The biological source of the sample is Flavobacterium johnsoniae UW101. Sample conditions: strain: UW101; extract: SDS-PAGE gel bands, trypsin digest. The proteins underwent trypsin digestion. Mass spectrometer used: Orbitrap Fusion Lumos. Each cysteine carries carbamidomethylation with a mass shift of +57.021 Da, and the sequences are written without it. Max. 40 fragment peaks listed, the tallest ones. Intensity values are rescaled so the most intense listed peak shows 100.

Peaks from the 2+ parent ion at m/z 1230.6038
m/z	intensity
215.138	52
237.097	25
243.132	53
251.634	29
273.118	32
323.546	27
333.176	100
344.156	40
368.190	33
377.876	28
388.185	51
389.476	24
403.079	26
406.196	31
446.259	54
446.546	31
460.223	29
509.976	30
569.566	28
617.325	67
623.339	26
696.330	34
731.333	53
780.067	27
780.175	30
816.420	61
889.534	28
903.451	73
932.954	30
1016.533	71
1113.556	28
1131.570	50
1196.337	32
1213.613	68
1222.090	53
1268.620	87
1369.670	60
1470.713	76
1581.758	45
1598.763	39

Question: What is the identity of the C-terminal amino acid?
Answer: The residue is lysine (K).

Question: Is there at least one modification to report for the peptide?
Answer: Yes, the peptide carries deamidation on N13.

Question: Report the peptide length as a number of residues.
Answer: 23 residues in total.

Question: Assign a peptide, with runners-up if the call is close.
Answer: ELYASNALQTTHN[+0.9840]LSAQGNLGEK
Reliability: high, 99%

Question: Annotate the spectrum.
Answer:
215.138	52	a(2)+
237.097	25	?
243.132	53	b(2)+
251.634	29	?
273.118	32	internal ASN
323.546	27	?
333.176	100	y(3)+
344.156	40	internal ASNA
368.190	33	?
377.876	28	?
388.185	51	b(3)-H2O+
389.476	24	?
403.079	26	?
406.196	31	b(3)+
446.259	54	y(4)+
446.546	31	?
460.223	29	?
509.976	30	?
569.566	28	?
617.325	67	y(6)+
623.339	26	?
696.330	34	?
731.333	53	b(7)-H2O+
780.067	27	?
780.175	30	?
816.420	61	y(8)+
889.534	28	?
903.451	73	y(9)+
932.954	30	?
1016.533	71	y(10)+
1113.556	28	y(11)-H2O+
1131.570	50	y(11)+
1196.337	32	?
1213.613	68	?
1222.090	53	precursor-NH3++
1268.620	87	y(12)+
1369.670	60	y(13)+
1470.713	76	y(14)+
1581.758	45	y(15)-NH3+
1598.763	39	y(15)+